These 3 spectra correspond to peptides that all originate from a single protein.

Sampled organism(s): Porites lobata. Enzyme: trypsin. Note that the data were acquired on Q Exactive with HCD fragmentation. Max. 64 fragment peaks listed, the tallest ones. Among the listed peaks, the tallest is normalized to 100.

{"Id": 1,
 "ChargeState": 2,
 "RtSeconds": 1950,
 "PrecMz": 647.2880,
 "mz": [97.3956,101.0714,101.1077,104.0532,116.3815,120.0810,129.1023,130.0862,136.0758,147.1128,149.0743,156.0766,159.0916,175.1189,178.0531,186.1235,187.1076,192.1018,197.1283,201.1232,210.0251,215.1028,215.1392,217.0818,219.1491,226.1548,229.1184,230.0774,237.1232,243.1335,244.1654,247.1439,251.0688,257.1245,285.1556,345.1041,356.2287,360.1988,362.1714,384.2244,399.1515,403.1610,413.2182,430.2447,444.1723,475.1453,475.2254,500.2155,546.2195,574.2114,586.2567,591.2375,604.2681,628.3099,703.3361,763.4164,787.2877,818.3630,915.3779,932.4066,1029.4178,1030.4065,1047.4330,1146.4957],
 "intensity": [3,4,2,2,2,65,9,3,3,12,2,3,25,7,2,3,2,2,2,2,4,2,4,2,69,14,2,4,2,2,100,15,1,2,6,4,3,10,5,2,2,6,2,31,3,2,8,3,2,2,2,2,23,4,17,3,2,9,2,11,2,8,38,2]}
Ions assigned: 120.0810 = imm(F), 175.1189 = y1, 187.1076 = int. VD-CO, 201.1232 = int. VE-CO, 215.1028 = int. VD, 219.1491 = a2, 229.1184 = int. VE, 230.0774 = int. DN, 247.1439 = b2, 345.1041 = int. DND, 360.1988 = y3, 362.1714 = b3, 444.1723 = int. VDND, 475.2254 = y4, 574.2114 = b5-NH3, 586.2567 = y5-H2O, 591.2375 = b5, 604.2681 = y5, 703.3361 = y6, 818.3630 = y7, 915.3779 = y8-NH3, 932.4066 = y8, 1029.4178 = y9-H2O, 1030.4065 = b9-H2O, 1047.4330 = y9, 1146.4957 = y10
Peptide candidates:
1. FVDNDVEDNAR (98%)

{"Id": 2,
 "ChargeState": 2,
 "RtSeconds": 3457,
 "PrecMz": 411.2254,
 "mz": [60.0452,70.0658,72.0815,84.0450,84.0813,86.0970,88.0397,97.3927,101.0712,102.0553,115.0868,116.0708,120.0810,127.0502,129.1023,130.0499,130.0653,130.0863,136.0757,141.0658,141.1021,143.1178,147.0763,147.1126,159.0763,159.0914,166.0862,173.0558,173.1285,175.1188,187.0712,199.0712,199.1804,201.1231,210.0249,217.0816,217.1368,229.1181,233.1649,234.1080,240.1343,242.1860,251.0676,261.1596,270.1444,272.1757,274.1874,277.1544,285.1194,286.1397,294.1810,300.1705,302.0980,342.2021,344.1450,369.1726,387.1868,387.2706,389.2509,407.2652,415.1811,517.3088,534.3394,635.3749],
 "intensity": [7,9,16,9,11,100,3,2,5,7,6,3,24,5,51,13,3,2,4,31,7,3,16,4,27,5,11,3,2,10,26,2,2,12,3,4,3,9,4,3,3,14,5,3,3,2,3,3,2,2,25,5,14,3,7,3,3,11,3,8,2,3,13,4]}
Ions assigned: 84.0813 = imm(K-NH3), 86.0970 = imm(L/I), 88.0397 = imm(D), 120.0810 = imm(F), 159.0763 = a2, 166.0862 = y1, 187.0712 = b2, 201.1231 = int. DI-CO, 229.1181 = int. DI, 242.1860 = int. IK, 277.1544 = y2-NH3, 294.1810 = y2, 302.0980 = b3, 342.2021 = int. DII, 344.1450 = int. DDI, 387.1868 = a4, 407.2652 = y3, 415.1811 = b4, 635.3749 = y5
Peptide candidates:
1. ADDIIKF (95%)

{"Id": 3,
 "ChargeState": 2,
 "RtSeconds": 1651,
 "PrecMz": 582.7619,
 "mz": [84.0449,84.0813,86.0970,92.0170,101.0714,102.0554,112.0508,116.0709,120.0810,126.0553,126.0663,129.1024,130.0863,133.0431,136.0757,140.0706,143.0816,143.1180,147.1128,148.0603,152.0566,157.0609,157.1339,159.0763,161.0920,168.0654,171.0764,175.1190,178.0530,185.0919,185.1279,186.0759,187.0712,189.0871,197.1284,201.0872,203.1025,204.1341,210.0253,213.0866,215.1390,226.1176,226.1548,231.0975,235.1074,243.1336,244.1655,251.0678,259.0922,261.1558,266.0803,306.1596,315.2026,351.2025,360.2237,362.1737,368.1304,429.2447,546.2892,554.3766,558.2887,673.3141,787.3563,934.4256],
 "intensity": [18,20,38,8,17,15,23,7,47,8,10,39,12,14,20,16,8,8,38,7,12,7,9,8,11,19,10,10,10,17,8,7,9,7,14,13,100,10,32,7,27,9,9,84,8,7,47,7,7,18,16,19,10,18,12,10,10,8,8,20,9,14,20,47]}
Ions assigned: 84.0449 = imm(E-H2O), 84.0813 = imm(K-NH3), 102.0554 = imm(E), 120.0810 = imm(F), 129.1024 = y1-H2O, 130.0863 = y1-NH3, 147.1128 = y1, 203.1025 = a2, 213.0866 = b2-H2O, 226.1548 = y2-H2O, 231.0975 = b2, 244.1655 = y2, 315.2026 = y3, 429.2447 = y4, 558.2887 = y5, 673.3141 = y6, 787.3563 = y7, 934.4256 = y8
Peptide candidates:
1. TEFNDENAPK (99%)

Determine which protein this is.
Protein disulfide-isomerase (PLOB_00012322, A0ABN8QYD3).

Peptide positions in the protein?
ADDIIKF (223-229), TEFNDENAPK (239-248), FVDNDVEDNAR (291-301).

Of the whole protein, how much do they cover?
A total of 28 of 524 residues (5%).